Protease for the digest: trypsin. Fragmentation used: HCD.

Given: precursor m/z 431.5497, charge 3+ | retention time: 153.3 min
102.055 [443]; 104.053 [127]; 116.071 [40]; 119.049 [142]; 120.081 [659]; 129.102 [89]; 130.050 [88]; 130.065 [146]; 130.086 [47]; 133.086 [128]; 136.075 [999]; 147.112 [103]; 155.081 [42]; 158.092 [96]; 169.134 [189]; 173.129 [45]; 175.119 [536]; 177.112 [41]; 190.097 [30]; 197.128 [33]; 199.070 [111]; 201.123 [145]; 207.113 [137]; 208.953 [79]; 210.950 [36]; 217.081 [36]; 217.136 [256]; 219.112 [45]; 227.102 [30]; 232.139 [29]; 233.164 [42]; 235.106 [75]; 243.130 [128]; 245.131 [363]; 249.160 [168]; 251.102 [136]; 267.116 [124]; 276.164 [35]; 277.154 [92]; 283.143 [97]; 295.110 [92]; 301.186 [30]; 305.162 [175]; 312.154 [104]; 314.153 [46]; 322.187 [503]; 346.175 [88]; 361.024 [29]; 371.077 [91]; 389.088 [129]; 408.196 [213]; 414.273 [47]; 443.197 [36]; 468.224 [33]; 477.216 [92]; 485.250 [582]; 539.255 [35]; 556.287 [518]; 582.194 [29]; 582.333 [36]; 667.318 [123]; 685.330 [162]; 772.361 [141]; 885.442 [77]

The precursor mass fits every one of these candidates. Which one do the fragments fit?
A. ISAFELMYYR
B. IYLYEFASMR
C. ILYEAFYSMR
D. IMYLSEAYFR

Chosen: D (IMYLSEAYFR). In terms of matched b and y ions, the counts are 2 for A, 2 for B, 1 for C and 10 for D.

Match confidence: almost certain, 99%
Matched peaks: 175.119: y1 +R, 322.187: y2 +F, 485.250: y3 +Y, 243.130: y3(2+), 556.287: y4 +A, 685.330: y5 +E, 772.361: y6 +S, 885.442: y7 +L, 245.131: b2 +IM, 408.196: b3 +Y, 158.092: y1-NH3, 305.162: y2-NH3, 468.224: y3-NH3, 667.318: y5-H2O, 217.136: a2, 173.129: internal LS-CO, 199.070: internal SE-H2O, 201.123: internal LS, 207.113: internal AY-CO, 217.081: internal SE, 235.106: internal AY, 249.160: internal YL-CO, 267.116: internal MY-CO, 277.154: internal YL, 295.110: internal MY, 102.055: immonium E, 104.053: immonium M, 120.081: immonium F, 136.075: immonium Y